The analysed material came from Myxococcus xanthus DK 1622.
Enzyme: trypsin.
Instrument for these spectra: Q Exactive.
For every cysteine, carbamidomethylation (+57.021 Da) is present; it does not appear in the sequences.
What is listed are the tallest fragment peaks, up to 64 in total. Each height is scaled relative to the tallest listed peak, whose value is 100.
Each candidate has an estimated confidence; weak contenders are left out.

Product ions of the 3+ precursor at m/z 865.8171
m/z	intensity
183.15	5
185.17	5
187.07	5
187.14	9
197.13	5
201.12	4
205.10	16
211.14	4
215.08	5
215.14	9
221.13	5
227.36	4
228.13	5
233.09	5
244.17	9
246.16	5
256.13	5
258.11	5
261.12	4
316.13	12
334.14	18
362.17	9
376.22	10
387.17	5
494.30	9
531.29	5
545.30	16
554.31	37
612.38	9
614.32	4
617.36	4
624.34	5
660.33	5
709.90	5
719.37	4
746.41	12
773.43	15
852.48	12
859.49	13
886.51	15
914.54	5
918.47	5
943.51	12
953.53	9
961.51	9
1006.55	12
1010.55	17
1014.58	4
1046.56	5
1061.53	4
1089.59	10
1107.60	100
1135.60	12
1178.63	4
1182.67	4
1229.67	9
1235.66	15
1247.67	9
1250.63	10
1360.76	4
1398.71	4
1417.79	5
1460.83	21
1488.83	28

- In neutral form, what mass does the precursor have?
  The value is 2594.429 Da, the product of (m/z − 1.00728) and 3.

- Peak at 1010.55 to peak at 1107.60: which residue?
  A gap of 97.05 fits proline (P), residue mass 97.05.

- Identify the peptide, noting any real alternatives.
  MTTAVLRLPYTLGAPGTGTLSSFLK
Reliability: 90%

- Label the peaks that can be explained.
  1107.60 -> y11; 554.31 -> y11^2; 1488.83 -> b14; 1460.83 -> a14; 334.14 -> b3; 1010.55 -> y10; 205.10 -> a2; 545.30 -> y11-18^2; 773.43 -> b7; 886.51 -> b8; 1235.66 -> y13; 316.13 -> b3-18; 852.48 -> y8; 1089.59 -> y11-18; 362.17 -> internal PYT; 953.53 -> y9; 1247.67 -> b11; 1229.67 -> b11-18; 215.14 -> internal TL; 187.14 -> internal TL-28; 494.30 -> y4; 197.13 -> internal TL-18; 233.09 -> b2; 1417.79 -> b13; 624.34 -> b11^2; 183.15 -> internal LP-28; 387.17 -> b4-18; 215.08 -> b2-18; 256.13 -> internal PGT; 211.14 -> internal LP; 1178.63 -> y12; 1360.76 -> b12; 201.12 -> internal LS; 261.12 -> internal PY

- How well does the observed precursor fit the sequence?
  The expected m/z is 865.8120, making the error +5.9 ppm.

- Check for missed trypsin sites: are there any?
  Missed cleavage count: 1; located after R7.

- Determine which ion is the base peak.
  m/z 1107.60: y11, the last 11 residues (PGTGTLSSFLK), charge 1+.